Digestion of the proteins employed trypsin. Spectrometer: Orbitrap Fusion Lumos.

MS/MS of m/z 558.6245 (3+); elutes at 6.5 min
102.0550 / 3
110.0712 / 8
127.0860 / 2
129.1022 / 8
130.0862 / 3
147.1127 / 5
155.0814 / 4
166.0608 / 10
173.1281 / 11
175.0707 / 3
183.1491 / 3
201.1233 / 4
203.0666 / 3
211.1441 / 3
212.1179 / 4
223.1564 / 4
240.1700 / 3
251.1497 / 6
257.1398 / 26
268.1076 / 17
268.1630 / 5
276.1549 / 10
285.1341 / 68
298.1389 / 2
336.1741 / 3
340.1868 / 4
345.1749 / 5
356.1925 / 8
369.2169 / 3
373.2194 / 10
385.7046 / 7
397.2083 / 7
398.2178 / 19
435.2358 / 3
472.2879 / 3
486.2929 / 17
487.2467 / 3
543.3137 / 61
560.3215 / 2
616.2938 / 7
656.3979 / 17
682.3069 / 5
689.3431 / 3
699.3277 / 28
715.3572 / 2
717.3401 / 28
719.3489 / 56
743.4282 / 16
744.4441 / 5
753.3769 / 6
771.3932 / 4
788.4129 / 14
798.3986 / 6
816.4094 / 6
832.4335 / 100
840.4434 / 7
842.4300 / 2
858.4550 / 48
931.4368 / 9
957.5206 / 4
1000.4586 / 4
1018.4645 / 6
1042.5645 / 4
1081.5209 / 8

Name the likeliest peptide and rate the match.
KKDDETVDSLGPLEK (almost certain, 99%)

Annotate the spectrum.
y1 147.1127
y2 276.1549
y4 486.2929
y5 543.3137
y6 656.3979
y7 743.4282
y8 858.4550
y9 957.5206
b2++ 129.1022
b4 487.2467
b5 616.2938
b6 717.3401
b7 816.4094
b8 931.4368
b9 1018.4645
y1-NH3 130.0862
y8-H2O 840.4434
b2-NH3 240.1700
b6-H2O 699.3277
b7-H2O 798.3986
b9-H2O 1000.4586
a6 689.3431
a7 788.4129
int. LGP 268.1630
int. PLE 340.1868
int. GPLE 397.2083
imm. E 102.0550

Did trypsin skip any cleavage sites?
The chain stayed uncut after K1 and K2, which makes 2.

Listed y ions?
y1, y2, y4, y5, y6, y7, y8 and y9.

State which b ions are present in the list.
b2, b4, b5, b6, b7, b8 and b9.

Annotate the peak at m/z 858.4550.
Assignment for m/z 858.4550: y8, i.e. the last 8 residues (DSLGPLEK), charge 1+.